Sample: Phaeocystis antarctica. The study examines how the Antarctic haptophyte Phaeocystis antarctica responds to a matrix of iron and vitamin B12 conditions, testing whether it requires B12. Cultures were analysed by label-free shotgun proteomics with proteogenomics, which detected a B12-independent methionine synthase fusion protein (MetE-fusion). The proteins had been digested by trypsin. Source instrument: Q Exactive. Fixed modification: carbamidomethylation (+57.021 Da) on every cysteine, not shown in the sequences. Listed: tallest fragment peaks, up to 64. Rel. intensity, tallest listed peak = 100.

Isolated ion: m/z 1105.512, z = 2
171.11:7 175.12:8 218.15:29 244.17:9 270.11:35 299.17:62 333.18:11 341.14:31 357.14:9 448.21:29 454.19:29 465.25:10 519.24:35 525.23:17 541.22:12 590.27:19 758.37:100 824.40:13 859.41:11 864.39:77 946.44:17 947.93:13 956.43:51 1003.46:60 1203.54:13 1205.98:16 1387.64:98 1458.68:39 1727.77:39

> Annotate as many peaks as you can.
y2 (218.15), y3 (333.18), y4 (448.21), y5 (519.24), y6 (590.27), y8 (758.37), y9 (859.41), y10 (946.44), y11 (1003.46), y13 (1203.54), y15 (1387.64), y16 (1458.68), y19 (1727.77), y19^2 (864.39), y21^2 (956.43), b2 (171.11), b3 (299.17), y21-NH3^2 (947.93), b5-H2O (465.25), internal PGD (270.11), internal PGDA (341.14), internal SPGD (357.14), internal PSPGD (454.19), internal PSPGDA (525.23), internal PAAADD (541.22)

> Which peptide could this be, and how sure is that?
LGQPSPGDAPSAEGSTPAAADDAK [99%]

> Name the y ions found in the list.
y2, y3, y4, y5, y6, y8, y9, y10, y11, y13, y15, y16, y19 and y21.

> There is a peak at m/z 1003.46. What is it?
The peak at m/z 1003.46 is the ion y11, which here means the last 11 residues (GSTPAAADDAK), charge 1+.